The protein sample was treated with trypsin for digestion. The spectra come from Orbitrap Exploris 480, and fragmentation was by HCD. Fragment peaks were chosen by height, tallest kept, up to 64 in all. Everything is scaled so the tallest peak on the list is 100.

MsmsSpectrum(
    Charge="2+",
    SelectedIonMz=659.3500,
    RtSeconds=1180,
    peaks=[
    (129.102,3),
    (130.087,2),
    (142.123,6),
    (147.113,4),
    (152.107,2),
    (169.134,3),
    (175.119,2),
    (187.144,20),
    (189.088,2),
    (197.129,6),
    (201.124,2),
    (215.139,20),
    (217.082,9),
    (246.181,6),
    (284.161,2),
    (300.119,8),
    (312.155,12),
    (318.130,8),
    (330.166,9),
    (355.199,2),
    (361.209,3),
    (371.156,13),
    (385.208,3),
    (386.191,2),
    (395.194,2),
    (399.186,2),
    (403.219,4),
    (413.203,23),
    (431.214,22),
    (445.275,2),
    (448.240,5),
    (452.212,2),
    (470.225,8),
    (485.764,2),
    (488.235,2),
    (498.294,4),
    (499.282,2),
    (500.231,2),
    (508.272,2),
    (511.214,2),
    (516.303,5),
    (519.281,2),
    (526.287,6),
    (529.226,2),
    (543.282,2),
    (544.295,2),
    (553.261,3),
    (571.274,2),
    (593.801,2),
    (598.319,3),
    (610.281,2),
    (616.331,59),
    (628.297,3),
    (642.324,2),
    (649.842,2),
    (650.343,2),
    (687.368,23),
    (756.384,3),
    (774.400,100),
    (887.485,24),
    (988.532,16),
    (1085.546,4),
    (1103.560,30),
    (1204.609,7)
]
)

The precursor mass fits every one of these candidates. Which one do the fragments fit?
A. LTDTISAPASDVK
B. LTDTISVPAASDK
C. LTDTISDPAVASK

A (LTDTISAPASDVK). For the b and y ions, the match counts are 16 for A, 11 for B and 11 for C.

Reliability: secure
Fragment assignments:
y1-H2O+ 129.10
y1-NH3+ 130.09
y1+ 147.11
a2+ 187.14
internal TD-CO 189.09
b2-H2O+ 197.13
internal IS 201.12
b2+ 215.14
internal TD 217.08
y2+ 246.18
internal TDT-H2O 300.12
b3-H2O+ 312.16
internal TDT 318.13
b3+ 330.17
y3+ 361.21
internal PASD 371.16
a4+ 403.22
b4-H2O+ 413.20
b4+ 431.21
y4+ 448.24
internal PASDV 470.23
y10-H2O++ 485.76
a5+ 516.30
y5+ 519.28
b5-H2O+ 526.29
y11-H2O++ 543.28
b5+ 544.30
y12-H2O++ 593.80
y6-H2O+ 598.32
y6+ 616.33
parent-H2O++ 650.34
y7+ 687.37
y8-H2O+ 756.38
y8+ 774.40
y9+ 887.49
y10+ 988.53
y11-H2O+ 1085.55
y11+ 1103.56
y12+ 1204.61